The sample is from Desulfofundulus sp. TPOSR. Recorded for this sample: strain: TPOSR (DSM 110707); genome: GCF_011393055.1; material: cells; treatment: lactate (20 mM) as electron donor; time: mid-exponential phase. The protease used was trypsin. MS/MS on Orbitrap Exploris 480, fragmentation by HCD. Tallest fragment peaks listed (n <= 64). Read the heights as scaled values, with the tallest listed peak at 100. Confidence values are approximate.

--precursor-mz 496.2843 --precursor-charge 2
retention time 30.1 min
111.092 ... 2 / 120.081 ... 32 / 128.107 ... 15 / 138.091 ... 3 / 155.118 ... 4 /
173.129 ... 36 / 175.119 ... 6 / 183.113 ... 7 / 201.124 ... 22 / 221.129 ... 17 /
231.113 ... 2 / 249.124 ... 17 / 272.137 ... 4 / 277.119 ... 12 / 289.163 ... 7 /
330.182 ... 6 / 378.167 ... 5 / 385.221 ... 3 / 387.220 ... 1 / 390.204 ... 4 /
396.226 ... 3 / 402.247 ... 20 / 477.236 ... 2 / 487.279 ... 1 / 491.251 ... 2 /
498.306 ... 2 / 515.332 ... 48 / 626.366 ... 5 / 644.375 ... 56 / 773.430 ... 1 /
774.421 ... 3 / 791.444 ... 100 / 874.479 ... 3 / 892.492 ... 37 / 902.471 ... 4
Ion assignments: 175.119 [y1+], 289.163 [y2+], 402.247 [y3+], 515.332 [y4+], 644.375 [y5+], 791.444 [y6+], 396.226 [y6++], 892.492 [y7+], 201.124 [b2+], 477.236 [b4+], 272.137 [y2-NH3+], 385.221 [y3-NH3+], 498.306 [y4-NH3+], 626.366 [y5-H2O+], 773.430 [y6-H2O+], 774.421 [y6-NH3+], 387.220 [y6-H2O++], 874.479 [y7-H2O+], 183.113 [b2-H2O+], 330.182 [b3-H2O+], 173.129 [a2+], 487.279 [precursor-H2O++], 221.129 [int TF-CO], 231.113 [int TF-H2O], 249.124 [int TF], 277.119 [int FE], 378.167 [int TFE], 390.204 [int FEL], 491.251 [int TFEL], 120.081 [immonium F]
Putative IDs:
1. VTFELLNR 0.99
Chemical formula: C45H74N12O13
Calculated mass: 990.5498 Da
Bonds covered: 7 of 7
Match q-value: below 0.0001
Protein match: Electron transfer flavoprotein subunit alpha (GFC01_11550, A0A6N7ITJ9)
Stretches of unproven order: none